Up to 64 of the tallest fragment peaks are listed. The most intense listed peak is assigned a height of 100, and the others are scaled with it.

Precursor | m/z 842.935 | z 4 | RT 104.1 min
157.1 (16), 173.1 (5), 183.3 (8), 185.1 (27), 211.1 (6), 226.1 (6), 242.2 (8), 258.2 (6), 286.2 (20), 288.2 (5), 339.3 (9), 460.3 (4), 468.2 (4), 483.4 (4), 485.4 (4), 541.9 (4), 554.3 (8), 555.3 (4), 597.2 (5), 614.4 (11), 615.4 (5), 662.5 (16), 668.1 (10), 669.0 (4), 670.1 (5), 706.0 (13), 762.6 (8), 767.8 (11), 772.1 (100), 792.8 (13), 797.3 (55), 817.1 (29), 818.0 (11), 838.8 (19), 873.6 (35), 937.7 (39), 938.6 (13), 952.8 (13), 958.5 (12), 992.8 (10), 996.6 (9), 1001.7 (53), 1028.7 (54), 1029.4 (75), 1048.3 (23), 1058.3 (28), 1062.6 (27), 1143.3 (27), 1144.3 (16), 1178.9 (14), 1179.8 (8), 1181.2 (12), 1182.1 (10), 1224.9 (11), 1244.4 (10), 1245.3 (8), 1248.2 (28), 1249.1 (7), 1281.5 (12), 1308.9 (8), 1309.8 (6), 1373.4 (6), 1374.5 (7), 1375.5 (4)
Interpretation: ALTPLQEEMAGLLQQIEVERSLYSDHELR
Est. probability: 99%
Modified residues: none | Theoretical neutral mass: 3367.7082 Da | Matched intensity: 47% | Bonds covered: 16 of 28 | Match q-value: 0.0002 | Protein: Large ribosomal subunit protein mL46 (Mrpl46, Q9EQI8) | Residues: 60-88 | Taxon: Mus musculus | Observed mass: 3367.711 Da
Matched peaks:
  1028.7 y26 3+
  1001.7 y16 2+
  937.7 y15 2+
  873.6 y14 2+
  817.1 y13 2+
  1058.3 y17 2+
  1062.6 y27 3+
  185.1 b2
  1143.3 y19 2+
  286.2 b3
  838.8 prec-H2O 4+
  157.1 a2 or y1-H2O
  1178.9 y20 2+
  706.0 y17 3+
  958.5 y24 3+
  1244.4 y21 2+
  668.1 y16 3+
  762.6 y19 3+
  554.3 y4
  1308.9 y22 2+
  1373.4 y23 2+
  258.2 a3
  288.2 y2
  468.2 a5
  460.3 y7 2+
  555.3 y4 13C

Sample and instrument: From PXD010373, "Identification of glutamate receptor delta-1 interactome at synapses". The origin of the sample is Mus musculus. The sample: strain: Swiss; material: brain synaptic membrane fraction; time: postnatal day 15; extract: immunoprecipitation, on-bead tryptic digest. The peptides result from digestion with trypsin. Which instrument and fragmentation? Orbitrap Fusion Lumos and HCD. Fragments were measured at unit resolution, so match them within 0.5 m/z.